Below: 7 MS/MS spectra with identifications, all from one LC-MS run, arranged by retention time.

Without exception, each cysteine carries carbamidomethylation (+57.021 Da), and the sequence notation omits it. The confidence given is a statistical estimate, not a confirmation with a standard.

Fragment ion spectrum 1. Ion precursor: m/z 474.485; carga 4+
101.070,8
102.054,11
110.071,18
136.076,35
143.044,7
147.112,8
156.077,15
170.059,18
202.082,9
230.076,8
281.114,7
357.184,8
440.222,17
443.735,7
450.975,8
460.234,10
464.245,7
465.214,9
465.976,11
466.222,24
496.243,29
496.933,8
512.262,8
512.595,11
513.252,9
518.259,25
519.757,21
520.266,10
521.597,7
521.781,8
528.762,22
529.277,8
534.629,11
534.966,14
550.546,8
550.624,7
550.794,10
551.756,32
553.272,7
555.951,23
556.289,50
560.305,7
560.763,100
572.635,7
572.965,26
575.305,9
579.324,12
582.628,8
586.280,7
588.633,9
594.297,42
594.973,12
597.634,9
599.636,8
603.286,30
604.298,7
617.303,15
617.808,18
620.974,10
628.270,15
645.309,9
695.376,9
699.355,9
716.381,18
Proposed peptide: NDLRYIEM[Oxidation]QHFREK
Reliability: high
Other possibilities: -
Peak labels: 101.070 = imm. Q, 102.054 = imm. E, 110.071 = imm. H, 136.076 = imm. Y, 147.112 = y1, 202.082 = a2, 230.076 = b2, 464.245 = y7-CH4SO 2+, 466.222 = y10 3+, 496.243 = y7 2+, 518.259 = y11 3+, 528.762 = y8-CH4SO 2+, 551.756 = y8-H2O 2+, 555.951 = y12 3+, 560.763 = y8 2+, 579.324 = y4, 594.297 = y13 3+, 617.303 = y9 2+, 617.808 = y9 2+ isotope, 699.355 = y5-NH3, 716.381 = y5

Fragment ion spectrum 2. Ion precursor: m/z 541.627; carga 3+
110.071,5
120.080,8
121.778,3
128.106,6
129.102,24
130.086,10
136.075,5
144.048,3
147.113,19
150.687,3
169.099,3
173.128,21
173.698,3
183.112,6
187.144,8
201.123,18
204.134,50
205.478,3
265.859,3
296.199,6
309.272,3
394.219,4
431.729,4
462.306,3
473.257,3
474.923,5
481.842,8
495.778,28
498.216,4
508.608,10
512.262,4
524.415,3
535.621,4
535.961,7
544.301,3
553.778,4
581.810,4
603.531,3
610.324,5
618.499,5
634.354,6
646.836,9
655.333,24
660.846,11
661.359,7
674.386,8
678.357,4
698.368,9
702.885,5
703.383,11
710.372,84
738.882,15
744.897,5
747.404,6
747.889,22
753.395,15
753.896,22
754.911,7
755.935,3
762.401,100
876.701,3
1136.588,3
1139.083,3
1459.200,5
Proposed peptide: VTIFGDRRPVYDGK
Reliability: high
Other possibilities: -
Peak labels: 120.080 = imm. F, 129.102 = y1-H2O, 130.086 = y1-NH3, 136.075 = imm. Y, 147.113 = y1, 173.128 = a2, 183.112 = b2-H2O, 201.123 = b2, 204.134 = y2, 296.199 = b3-H2O, 474.923 = y12 3+, 495.778 = y8 2+, 535.621 = parent-H2O 3+, 655.333 = y11 2+, 710.372 = b12 2+, 738.882 = b13 2+, 753.395 = y13-H2O 2+, 753.896 = y13-NH3 2+, 762.401 = y13 2+

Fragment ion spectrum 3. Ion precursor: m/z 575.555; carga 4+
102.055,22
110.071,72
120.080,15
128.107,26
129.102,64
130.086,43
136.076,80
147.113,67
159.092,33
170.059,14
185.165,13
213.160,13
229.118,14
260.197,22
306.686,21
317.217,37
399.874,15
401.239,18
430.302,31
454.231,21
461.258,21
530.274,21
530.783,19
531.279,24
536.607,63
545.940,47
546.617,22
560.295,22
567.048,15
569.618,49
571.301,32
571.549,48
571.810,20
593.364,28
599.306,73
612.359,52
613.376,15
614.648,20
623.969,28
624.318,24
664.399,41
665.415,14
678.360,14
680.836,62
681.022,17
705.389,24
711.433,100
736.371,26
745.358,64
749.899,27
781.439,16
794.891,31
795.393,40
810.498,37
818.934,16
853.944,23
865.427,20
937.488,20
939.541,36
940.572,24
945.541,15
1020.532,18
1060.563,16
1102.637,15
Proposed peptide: WVRVAVVEYHDGSHAYIGLK
Reliability: high
Other possibilities: -
Peak labels: 102.055 = imm. E, 110.071 = imm. H, 129.102 = y1-H2O, 130.086 = y1-NH3, 136.076 = imm. Y, 147.113 = y1, 159.092 = imm. W, 229.118 = int. VE, 260.197 = y2, 306.686 = b5 2+, 317.217 = y3, 399.874 = y11 3+, 401.239 = y7 2+, 430.302 = y4, 454.231 = y12 3+, 530.783 = y10 2+, 545.940 = b14 3+, 569.618 = b15 3+, 571.301 = parent-NH3 4+, 571.549 = parent-NH3 4+ isotope, 593.364 = y5, 599.306 = y11 2+, 612.359 = b5, 623.969 = b16 3+, 664.399 = y6, 680.836 = y12 2+, 711.433 = b6, 745.358 = y13 2+, 794.891 = y14 2+, 795.393 = y14 2+ isotope, 810.498 = b7, 939.541 = b8, 1060.563 = y10

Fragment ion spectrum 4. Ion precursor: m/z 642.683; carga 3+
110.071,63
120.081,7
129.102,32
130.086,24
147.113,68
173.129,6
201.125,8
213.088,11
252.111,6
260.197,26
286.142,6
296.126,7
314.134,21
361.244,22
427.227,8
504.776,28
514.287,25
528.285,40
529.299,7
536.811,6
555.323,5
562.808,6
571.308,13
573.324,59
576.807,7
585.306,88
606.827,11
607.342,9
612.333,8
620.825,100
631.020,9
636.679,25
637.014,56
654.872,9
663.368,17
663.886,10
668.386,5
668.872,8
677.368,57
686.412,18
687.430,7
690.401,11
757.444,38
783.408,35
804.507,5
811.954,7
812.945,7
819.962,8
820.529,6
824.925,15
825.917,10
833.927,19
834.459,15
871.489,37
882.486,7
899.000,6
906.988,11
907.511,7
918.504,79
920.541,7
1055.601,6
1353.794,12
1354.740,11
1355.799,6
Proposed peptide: LSSRVFLDHNALPDTLK
Reliability: high
Other possibilities: -
Peak labels: 110.071 = imm. H, 120.081 = imm. F, 129.102 = y1-H2O, 130.086 = y1-NH3, 147.113 = y1, 173.129 = a2, 201.125 = b2, 213.088 = int. PD, 252.111 = int. HN, 260.197 = y2, 296.126 = int. PDT-H2O, 314.134 = int. PDT, 361.244 = y3, 427.227 = b4-NH3, 504.776 = y9 2+, 528.285 = b9 2+, 573.324 = y5, 585.306 = b10 2+, 620.825 = b11 2+, 636.679 = parent-H2O 3+, 637.014 = parent-NH3 3+, 677.368 = b12 2+, 686.412 = y6, 757.444 = y7, 783.408 = b14 2+, 824.925 = b15-H2O 2+, 833.927 = b15 2+, 871.489 = y8, 906.988 = y16 2+, 918.504 = b8

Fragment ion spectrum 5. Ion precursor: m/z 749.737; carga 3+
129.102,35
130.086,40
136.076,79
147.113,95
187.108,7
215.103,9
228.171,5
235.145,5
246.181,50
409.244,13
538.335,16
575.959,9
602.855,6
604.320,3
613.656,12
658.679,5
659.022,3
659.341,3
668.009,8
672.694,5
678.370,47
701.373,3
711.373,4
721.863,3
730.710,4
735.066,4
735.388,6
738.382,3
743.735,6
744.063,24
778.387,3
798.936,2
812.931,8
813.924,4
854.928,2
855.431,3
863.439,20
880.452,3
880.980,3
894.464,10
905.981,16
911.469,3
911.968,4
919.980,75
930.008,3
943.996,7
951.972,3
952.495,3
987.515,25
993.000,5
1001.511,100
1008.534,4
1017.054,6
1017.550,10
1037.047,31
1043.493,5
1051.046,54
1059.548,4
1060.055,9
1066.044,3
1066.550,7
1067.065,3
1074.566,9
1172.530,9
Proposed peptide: VDSGYRVHEELRNLGLYVK
Reliability: high
Other possibilities: -
Peak labels: 129.102 = y1-H2O, 130.086 = y1-NH3, 136.076 = imm. Y, 147.113 = y1, 187.108 = a2, 215.103 = b2, 228.171 = y2-H2O, 246.181 = y2, 409.244 = y3, 538.335 = y9 2+, 602.855 = y10 2+, 678.370 = y17 3+, 743.735 = parent-H2O 3+, 744.063 = parent-NH3 3+, 778.387 = b13 2+, 854.928 = b15-NH3 2+, 855.431 = b15-NH3 2+ isotope, 863.439 = b15 2+, 911.469 = b16-NH3 2+, 911.968 = b16-NH3 2+ isotope, 919.980 = b16 2+, 993.000 = b17-NH3 2+, 1001.511 = b17 2+, 1008.534 = y17-NH3 2+, 1017.054 = y17 2+, 1017.550 = y17 2+ isotope, 1043.493 = b9, 1051.046 = b18 2+, 1066.044 = y18-NH3 2+, 1066.550 = y18-NH3 2+ isotope, 1074.566 = y18 2+, 1172.530 = b10

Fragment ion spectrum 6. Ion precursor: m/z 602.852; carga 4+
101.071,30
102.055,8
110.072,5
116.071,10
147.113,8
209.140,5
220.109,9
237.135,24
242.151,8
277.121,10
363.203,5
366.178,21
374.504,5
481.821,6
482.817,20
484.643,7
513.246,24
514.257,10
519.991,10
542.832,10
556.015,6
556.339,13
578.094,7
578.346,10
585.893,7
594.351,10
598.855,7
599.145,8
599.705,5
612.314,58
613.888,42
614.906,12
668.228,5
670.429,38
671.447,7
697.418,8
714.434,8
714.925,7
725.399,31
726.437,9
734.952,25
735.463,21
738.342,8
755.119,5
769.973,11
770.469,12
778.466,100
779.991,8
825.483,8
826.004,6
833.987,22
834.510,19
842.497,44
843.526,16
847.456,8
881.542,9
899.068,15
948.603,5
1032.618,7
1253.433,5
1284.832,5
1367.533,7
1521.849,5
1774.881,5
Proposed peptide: VHEFVLQSELGVRLLQGRSIK
Reliability: high
Other possibilities: -
Peak labels: 101.071 = imm. Q, 102.055 = imm. E, 110.072 = imm. H, 147.113 = y1, 209.140 = a2, 237.135 = b2, 242.151 = int. LQ, 277.121 = int. EF, 363.203 = b6 2+, 366.178 = b3, 513.246 = b4, 612.314 = b5, 613.888 = y11 2+, 670.429 = y12 2+, 725.399 = b6, 726.437 = y13-NH3 2+, 734.952 = y13 2+, 778.466 = y14 2+, 833.987 = y15-NH3 2+, 842.497 = y15 2+

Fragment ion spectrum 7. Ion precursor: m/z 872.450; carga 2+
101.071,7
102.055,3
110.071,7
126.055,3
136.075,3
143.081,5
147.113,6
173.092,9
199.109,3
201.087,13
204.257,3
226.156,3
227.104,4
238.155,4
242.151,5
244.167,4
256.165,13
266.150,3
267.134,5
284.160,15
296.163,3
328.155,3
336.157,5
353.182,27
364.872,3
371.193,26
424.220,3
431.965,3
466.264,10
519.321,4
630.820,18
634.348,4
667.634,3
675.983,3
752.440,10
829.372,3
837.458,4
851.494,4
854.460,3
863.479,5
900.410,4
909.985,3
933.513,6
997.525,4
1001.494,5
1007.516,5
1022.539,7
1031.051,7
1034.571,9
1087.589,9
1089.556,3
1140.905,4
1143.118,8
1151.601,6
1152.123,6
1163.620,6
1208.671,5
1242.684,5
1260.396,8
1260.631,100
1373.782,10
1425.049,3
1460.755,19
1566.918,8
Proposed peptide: [Acetyl]-QLSLPETGELDSATLK
Reliability: fairly high
Other possibilities: -
Peak labels: 101.071 = imm. Q, 102.055 = imm. E, 143.081 = a1, 147.113 = y1, 173.092 = int. AT, 199.109 = int. PE-CO, 227.104 = int. PE, 256.165 = a2, 266.150 = b2-H2O, 267.134 = b2-NH3, 284.160 = b2, 353.182 = b3-H2O, 371.193 = b3, 466.264 = b4-H2O, 519.321 = y5, 630.820 = y12 2+, 634.348 = y6, 1260.631 = y12, 1460.755 = y14

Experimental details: The sample comes from Homo sapiens. Digestion: trypsin. The spectra were recorded with HCD fragmentation.